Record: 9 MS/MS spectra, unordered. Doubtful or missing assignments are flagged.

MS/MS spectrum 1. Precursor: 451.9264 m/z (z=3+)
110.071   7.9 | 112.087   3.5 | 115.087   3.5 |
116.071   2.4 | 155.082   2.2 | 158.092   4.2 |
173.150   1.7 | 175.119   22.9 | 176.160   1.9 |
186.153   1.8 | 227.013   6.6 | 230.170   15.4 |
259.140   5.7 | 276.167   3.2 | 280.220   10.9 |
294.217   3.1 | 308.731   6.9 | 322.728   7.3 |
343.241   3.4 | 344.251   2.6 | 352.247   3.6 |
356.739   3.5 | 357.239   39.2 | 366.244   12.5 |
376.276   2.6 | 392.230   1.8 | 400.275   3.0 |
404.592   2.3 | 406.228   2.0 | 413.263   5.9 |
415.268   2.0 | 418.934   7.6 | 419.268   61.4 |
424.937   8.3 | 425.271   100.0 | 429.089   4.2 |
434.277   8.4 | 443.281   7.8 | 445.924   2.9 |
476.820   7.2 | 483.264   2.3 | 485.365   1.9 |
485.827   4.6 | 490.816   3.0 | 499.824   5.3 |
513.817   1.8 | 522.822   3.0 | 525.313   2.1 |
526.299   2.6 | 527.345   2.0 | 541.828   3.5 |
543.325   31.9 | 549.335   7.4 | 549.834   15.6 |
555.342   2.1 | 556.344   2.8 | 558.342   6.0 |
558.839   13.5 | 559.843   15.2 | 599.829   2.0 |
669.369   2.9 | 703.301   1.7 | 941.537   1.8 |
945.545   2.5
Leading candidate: [TMT6plex]-K[TMT6plex]GS[Phospho]PGLTR
Reliability: 99%
Assignments: Imm-R-NH3 = 112.09; y1-NH3 = 158.09; y1 = 175.12; cleaved tag = 230.17; y2-NH3 = 259.14; y2 = 276.17; b1^2 = 294.22; b2^2 = 322.73; b3-H3PO4^2 = 357.24; b3^2 = 406.23; precursor-H3PO4^3 = 419.27; b5-H3PO4^2 = 434.28; precursor-H2O^3 = 445.92; b5^2 = 483.26; b6-H3PO4^2 = 490.82; y5-H2O = 525.31; y5-NH3 = 526.30; y5 = 543.33; y7-H3PO4 = 669.37

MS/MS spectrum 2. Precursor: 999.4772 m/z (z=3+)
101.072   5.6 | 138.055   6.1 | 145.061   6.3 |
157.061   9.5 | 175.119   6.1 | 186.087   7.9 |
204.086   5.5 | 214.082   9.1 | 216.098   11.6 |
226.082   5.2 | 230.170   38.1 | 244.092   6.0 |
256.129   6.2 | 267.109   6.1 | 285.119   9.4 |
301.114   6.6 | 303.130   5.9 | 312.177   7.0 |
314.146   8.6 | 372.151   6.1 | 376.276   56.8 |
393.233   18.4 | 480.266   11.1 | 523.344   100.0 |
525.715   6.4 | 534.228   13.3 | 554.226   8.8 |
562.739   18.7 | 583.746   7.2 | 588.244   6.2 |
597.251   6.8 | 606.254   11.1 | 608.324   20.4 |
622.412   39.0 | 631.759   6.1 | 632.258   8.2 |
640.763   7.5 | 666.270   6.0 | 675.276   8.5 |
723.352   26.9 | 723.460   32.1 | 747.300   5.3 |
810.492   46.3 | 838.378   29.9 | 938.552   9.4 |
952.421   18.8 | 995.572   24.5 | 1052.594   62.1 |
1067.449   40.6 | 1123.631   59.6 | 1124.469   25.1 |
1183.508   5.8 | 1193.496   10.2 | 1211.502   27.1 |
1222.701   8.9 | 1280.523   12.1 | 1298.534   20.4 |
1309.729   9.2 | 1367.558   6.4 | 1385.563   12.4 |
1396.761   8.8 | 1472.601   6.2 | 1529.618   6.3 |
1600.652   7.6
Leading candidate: [TMT6plex]-YSQDDNDGSSSSGASSVAGGQSTVFK[TMT6plex]
Reliability: 99%
Assignments: Imm-Q = 101.07; internal-GS = 145.06; internal-GQ = 186.09; internal-SQ = 216.10; cleaved tag = 230.17; internal-QD = 244.09; internal-SSGA = 303.13; internal-AGGQ = 314.15; y1 = 376.28; b1 = 393.23; b2 = 480.27; y2 = 523.34; b3 = 608.32; y3 = 622.41; b4 = 723.35; y4 = 723.46; y5 = 810.49; b5 = 838.38; y6 = 938.55; b6 = 952.42; y7 = 995.57; y8 = 1052.59; b7 = 1067.45; y9 = 1123.63; b8 = 1124.47; a9 = 1183.51; b9-H2O = 1193.50; b9 = 1211.50; y10 = 1222.70; b10-H2O = 1280.52; b10 = 1298.53; y11 = 1309.73; b11-H2O = 1367.56; b11 = 1385.56; y12 = 1396.76; b12 = 1472.60; b13 = 1529.62; b14 = 1600.65

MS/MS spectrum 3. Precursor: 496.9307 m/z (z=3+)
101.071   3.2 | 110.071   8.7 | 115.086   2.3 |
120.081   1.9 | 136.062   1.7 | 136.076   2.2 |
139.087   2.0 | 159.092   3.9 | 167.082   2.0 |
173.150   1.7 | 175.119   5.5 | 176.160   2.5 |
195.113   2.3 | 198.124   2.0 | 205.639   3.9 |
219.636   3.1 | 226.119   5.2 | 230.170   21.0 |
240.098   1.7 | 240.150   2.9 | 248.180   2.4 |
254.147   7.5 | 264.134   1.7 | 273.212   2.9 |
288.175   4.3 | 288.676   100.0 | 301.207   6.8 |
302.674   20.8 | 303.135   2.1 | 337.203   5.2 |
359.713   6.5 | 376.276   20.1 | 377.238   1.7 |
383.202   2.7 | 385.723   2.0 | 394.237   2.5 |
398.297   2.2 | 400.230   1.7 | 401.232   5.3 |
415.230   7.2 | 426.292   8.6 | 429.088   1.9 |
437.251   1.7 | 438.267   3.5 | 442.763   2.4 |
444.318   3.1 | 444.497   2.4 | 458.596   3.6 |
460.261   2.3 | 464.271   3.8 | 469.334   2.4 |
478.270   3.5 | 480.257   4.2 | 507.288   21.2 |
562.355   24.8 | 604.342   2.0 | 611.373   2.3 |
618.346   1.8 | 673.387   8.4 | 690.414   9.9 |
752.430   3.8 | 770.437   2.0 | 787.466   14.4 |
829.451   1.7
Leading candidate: [TMT6plex]-AHS[Phospho]PPQWK[TMT6plex]
Reliability: 99%
Assignments: Imm-Q = 101.07; Imm-H = 110.07; Imm-W = 159.09; internal-PP = 195.11; internal-PQ-CO = 198.12; b2^2 = 219.64; internal-PQ = 226.12; cleaved tag = 230.17; b3-H3PO4^2 = 254.15; a1 = 273.21; b1 = 301.21; b4-H3PO4^2 = 302.67; b3^2 = 303.14; y1 = 376.28; y4-NH3^2 = 385.72; y4^2 = 394.24; b6-H3PO4^2 = 415.23; b2 = 438.27; y5^2 = 442.76; precursor-H3PO4^3 = 464.27; b3-H3PO4 = 507.29; y2 = 562.36; b4-H3PO4 = 604.34; y3-NH3 = 673.39; y3 = 690.41; y4-NH3 = 770.44; y4 = 787.47; b6-H3PO4 = 829.45

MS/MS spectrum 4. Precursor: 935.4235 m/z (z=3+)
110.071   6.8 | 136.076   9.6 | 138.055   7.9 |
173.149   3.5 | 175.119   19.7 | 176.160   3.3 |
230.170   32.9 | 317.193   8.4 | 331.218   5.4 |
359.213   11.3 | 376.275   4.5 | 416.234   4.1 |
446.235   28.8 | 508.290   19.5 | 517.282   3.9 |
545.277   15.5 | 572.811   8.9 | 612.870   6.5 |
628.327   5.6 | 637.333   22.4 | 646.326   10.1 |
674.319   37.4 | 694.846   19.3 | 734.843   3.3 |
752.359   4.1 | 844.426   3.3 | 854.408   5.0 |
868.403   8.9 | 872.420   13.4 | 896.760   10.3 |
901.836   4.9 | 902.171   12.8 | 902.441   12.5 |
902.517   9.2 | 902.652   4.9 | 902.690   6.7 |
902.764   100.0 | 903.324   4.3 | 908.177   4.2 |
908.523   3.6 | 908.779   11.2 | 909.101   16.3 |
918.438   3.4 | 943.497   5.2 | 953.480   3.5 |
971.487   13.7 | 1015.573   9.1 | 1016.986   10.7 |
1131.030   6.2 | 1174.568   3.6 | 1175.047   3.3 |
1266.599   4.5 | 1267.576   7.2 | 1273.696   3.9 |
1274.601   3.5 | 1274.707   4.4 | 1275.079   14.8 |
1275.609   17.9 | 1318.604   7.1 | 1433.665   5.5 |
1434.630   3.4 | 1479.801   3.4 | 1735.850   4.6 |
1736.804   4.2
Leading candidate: [TMT6plex]-EGEEPTVYS[Phospho]DDEEPK[TMT6plex]DEAAR
Reliability: 99%
Assignments: Imm-Y = 136.08; y1 = 175.12; cleaved tag = 230.17; y3 = 317.19; a1 = 331.22; b1 = 359.21; b2 = 416.23; y4 = 446.24; y7^2 = 508.29; a3 = 517.28; b3 = 545.28; y8^2 = 572.81; y9-H2O^2 = 628.33; y9^2 = 637.33; a4 = 646.33; b4 = 674.32; y10^2 = 694.85; y11^2 = 752.36; a6 = 844.43; b6-H2O = 854.41; y13-H3PO4^2 = 868.40; b6 = 872.42; precursor-H3PO4^3 = 902.76; a7 = 943.50; b7-H2O = 953.48; b7 = 971.49; y7 = 1015.57; y16-H3PO4^2 = 1016.99; b16-H3PO4^2 = 1131.03; b10-H3PO4 = 1318.60

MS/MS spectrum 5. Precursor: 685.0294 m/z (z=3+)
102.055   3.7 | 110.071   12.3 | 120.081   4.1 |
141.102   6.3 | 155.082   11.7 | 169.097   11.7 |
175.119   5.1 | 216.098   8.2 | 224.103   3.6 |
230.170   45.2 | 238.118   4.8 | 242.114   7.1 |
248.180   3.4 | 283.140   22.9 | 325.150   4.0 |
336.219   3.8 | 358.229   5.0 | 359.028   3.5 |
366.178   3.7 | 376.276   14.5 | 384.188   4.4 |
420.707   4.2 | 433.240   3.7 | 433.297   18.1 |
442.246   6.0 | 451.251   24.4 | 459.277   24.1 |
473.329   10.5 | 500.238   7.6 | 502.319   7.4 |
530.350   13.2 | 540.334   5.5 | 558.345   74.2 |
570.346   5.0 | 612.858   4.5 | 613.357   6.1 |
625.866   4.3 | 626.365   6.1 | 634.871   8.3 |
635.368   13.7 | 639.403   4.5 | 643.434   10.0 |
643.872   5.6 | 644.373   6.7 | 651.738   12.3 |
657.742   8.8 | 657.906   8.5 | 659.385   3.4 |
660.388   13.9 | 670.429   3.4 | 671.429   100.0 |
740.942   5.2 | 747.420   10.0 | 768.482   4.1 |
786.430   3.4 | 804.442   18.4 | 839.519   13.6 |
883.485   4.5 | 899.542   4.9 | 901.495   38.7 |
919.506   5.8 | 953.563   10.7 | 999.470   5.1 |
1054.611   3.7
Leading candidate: [TMT6plex]-GATVLPANTPGSTGS[Phospho]GK[TMT6plex]
Reliability: 85%
Not ruled out: [TMT6plex]-GATVLPANTPGST[Phospho]GSGK[TMT6plex] - 10%
Assignments, taking the likeliest candidate: internal-PA-CO = 141.10; internal-PG = 155.08; internal-PA = 169.10; internal-NT = 216.10; internal-PGS-H2O = 224.10; cleaved tag = 230.17; internal-PGS = 242.11; internal-PAN = 283.14; b2 = 358.23; y1 = 376.28; internal-PANT = 384.19; y2 = 433.30; y8-H3PO4^2 = 451.25; b3 = 459.28; y8^2 = 500.24; y3-H3PO4 = 502.32; a4 = 530.35; b4-H2O = 540.33; b4 = 558.35; a5 = 643.43; y5-H3PO4 = 660.39; b5 = 671.43; y6-H3PO4 = 747.42; b6 = 768.48; y7-H3PO4 = 804.44; b7 = 839.52; y8-H3PO4 = 901.50; b8 = 953.56; y8 = 999.47; b9 = 1054.61

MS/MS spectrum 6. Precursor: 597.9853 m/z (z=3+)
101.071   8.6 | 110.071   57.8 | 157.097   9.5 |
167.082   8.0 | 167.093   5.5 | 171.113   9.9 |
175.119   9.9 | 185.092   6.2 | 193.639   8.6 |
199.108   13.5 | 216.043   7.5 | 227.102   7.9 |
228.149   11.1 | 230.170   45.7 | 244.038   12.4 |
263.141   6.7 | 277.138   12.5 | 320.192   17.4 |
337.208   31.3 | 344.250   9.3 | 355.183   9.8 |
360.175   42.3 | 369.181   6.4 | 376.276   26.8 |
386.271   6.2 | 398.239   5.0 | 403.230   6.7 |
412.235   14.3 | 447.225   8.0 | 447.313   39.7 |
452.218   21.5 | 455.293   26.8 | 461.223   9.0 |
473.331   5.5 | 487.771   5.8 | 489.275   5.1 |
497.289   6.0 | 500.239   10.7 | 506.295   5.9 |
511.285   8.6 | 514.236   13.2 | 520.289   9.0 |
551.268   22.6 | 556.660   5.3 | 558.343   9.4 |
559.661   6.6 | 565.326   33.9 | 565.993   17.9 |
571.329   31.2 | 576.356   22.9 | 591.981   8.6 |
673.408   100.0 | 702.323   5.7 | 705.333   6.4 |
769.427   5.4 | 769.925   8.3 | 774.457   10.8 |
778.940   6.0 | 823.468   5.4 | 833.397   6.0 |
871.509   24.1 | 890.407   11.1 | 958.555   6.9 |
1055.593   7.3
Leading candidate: [TMT6plex]-RS[Phospho]PSPSPTPEAK[TMT6plex]
Reliability: 95%
Assignments: internal-PS-CO = 157.10; internal-PS-H2O = 167.08; internal-PT-CO = 171.11; internal-PS = 185.09; b1^2 = 193.64; internal-PT = 199.11; internal-PE = 227.10; b2-H3PO4^2 = 228.15; cleaved tag = 230.17; b2^2 = 277.14; b4-H3PO4^2 = 320.19; y4^2 = 337.21; b4-H2O^2 = 360.18; b4^2 = 369.18; y1 = 376.28; b1 = 386.27; b6-H3PO4^2 = 412.24; y2 = 447.31; b6-H2O^2 = 452.22; b2-H3PO4 = 455.29; b6^2 = 461.22; b8-H3PO4^2 = 511.29; b8-H2O^2 = 551.27; y3-H2O = 558.34; precursor-H3PO4^3 = 565.33; y3 = 576.36; precursor-H2O^3 = 591.98; y4 = 673.41; y5 = 774.46; b6-H3PO4 = 823.47; y6 = 871.51; y8 = 1055.59

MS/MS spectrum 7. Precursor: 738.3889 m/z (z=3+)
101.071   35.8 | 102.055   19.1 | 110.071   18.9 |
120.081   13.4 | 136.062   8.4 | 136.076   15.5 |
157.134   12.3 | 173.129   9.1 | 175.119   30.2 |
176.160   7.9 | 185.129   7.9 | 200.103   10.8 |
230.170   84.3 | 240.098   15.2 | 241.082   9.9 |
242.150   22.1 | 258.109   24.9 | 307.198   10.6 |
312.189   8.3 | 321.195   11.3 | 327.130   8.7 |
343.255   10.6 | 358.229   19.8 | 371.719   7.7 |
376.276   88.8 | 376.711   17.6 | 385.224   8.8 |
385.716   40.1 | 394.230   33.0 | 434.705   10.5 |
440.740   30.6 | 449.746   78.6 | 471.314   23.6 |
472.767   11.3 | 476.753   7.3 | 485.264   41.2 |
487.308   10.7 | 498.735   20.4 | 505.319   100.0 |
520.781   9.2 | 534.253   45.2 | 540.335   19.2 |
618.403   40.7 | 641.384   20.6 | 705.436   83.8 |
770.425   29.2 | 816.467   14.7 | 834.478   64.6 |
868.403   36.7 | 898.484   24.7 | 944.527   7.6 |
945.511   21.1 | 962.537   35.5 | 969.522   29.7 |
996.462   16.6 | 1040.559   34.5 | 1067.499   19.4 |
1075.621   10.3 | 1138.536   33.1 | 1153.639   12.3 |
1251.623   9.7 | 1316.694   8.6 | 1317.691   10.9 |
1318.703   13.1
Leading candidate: [TMT6plex]-QLS[Phospho]TEQAALQESLEK[TMT6plex]
Reliability: 98%
Assignments: Imm-Q = 101.07; Imm-E = 102.06; internal-AL-CO = 157.13; internal-AL = 185.13; internal-QA = 200.10; cleaved tag = 230.17; internal-EQ-H2O = 240.10; internal-LQ = 242.15; internal-EQ = 258.11; b1 = 358.23; y1 = 376.28; b2 = 471.31; y6-H2O^2 = 472.77; y2-H2O = 487.31; y2 = 505.32; b3-H3PO4 = 540.34; y3 = 618.40; b4-H3PO4 = 641.38; y4 = 705.44; b5-H3PO4 = 770.43; y5-H2O = 816.47; y5 = 834.48; b5 = 868.40; b6-H3PO4 = 898.48; y6-H2O = 944.53; y6-NH3 = 945.51; y6 = 962.54; b7-H3PO4 = 969.52; b6 = 996.46; b8-H3PO4 = 1040.56; b7 = 1067.50; y7 = 1075.62; b8 = 1138.54; b9-H3PO4 = 1153.64; b9 = 1251.62

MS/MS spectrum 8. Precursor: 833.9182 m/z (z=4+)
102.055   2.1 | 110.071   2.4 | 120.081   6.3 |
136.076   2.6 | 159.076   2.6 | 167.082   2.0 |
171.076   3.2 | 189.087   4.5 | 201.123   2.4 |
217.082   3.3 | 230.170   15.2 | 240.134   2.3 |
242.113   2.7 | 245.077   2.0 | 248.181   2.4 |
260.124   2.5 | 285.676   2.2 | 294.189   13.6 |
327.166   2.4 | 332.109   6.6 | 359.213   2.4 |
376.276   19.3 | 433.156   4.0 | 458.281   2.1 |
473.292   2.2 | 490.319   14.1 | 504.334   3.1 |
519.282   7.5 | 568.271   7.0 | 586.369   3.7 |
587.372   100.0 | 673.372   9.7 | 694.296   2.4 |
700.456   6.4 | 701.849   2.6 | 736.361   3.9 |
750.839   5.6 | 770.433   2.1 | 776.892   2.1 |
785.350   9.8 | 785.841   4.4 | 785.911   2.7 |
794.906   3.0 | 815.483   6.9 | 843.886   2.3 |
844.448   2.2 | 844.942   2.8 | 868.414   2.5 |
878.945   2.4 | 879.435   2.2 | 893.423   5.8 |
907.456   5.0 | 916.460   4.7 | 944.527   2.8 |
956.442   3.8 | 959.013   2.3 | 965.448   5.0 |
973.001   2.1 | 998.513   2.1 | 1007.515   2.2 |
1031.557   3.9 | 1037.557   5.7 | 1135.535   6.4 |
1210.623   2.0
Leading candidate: [TMT6plex]-EVS[Phospho]SRPST[Phospho]PGLSVVSGISATSEDIPNK[TMT6plex]
Reliability: 35%
Not ruled out: [TMT6plex]-EVS[Phospho]SRPS[Phospho]TPGLSVVSGISATSEDIPNK[TMT6plex] - 25%; [TMT6plex]-EVSS[Phospho]RPST[Phospho]PGLSVVSGISATSEDIPNK[TMT6plex] - 20%; [TMT6plex]-EVSS[Phospho]RPS[Phospho]TPGLSVVSGISATSEDIPNK[TMT6plex] - 15%
Assignments, taking the likeliest candidate: Imm-E = 102.06; internal-SA = 159.08; internal-TS-H2O = 171.08; internal-TS = 189.09; internal-LS = 201.12; internal-SE = 217.08; cleaved tag = 230.17; internal-SAT-H2O = 242.11; internal-ED = 245.08; internal-SAT = 260.12; y3-NH3^2 = 285.68; y3^2 = 294.19; internal-SED = 332.11; b1 = 359.21; y1 = 376.28; internal-TSED = 433.16; b2 = 458.28; y2-NH3 = 473.29; y2 = 490.32; b8-H3PO4^2 = 568.27; y3 = 587.37; b10^2 = 694.30; y4 = 700.46; b11-H3PO4^2 = 701.85; b11^2 = 750.84; b5-H3PO4 = 770.43; b12-H2O^2 = 785.35; b12-NH3^2 = 785.84; b13-H3PO4^2 = 794.91; y5 = 815.48; b13^2 = 843.89; b5 = 868.41; b14^2 = 893.42; b16-H3PO4^2 = 916.46; y6 = 944.53; b16-H2O^2 = 956.44; b17-H3PO4^2 = 973.00; y7 = 1031.56; b8-H3PO4 = 1135.54

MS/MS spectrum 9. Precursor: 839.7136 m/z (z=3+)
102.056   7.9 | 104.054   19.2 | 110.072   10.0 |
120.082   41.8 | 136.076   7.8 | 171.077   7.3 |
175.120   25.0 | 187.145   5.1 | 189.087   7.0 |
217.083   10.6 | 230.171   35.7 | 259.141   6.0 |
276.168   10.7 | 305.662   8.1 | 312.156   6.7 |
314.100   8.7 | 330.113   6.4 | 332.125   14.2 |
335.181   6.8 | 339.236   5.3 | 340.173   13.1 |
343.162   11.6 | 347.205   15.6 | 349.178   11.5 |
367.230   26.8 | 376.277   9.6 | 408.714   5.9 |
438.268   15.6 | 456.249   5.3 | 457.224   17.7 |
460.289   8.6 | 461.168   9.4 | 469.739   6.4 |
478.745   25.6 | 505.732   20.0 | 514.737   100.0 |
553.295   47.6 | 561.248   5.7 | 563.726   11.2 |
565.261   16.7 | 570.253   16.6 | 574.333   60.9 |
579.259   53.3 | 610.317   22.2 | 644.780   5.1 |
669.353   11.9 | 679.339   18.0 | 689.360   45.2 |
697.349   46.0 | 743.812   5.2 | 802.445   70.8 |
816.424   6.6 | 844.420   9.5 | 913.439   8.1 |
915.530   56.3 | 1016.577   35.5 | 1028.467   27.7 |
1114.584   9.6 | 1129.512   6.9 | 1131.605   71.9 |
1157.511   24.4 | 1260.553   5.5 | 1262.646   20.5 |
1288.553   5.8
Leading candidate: [TMT6plex]-HADGSFS[Phospho]DEMNTILDNLATR at M+1
Reliability: 90%
Assignments: Imm-E = 102.06; Imm-M = 104.05; Imm-H = 110.07; Imm-F = 120.08; y1 = 175.12; cleaved tag = 230.17; y2-NH3 = 259.14; y2 = 276.17; b4^2 = 305.66; a1 = 339.24; b5-H2O^2 = 340.17; internal-LDN = 343.16; y3 = 347.21; b5^2 = 349.18; b1 = 367.23; b2 = 438.27; internal-ILDN = 456.25; b7-H3PO4^2 = 457.22; y4 = 460.29; b8-H3PO4^2 = 514.74; b3 = 553.30; b8^2 = 563.73; y5 = 574.33; b9-H3PO4^2 = 579.26; b4 = 610.32; b10-H3PO4^2 = 644.78; a5 = 669.35; b5-H2O = 679.34; y6 = 689.36; b5 = 697.35; y7 = 802.45; a6 = 816.42; b6 = 844.42; b7-H3PO4 = 913.44; y8 = 915.53; y9 = 1016.58; b8-H3PO4 = 1028.47; b9-H3PO4 = 1157.51; b10-H3PO4 = 1288.55

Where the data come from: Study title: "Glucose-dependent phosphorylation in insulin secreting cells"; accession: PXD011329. Taxonomy: Rattus norvegicus. enzyme=trypsin. Spectra were acquired on LTQ Orbitrap Elite.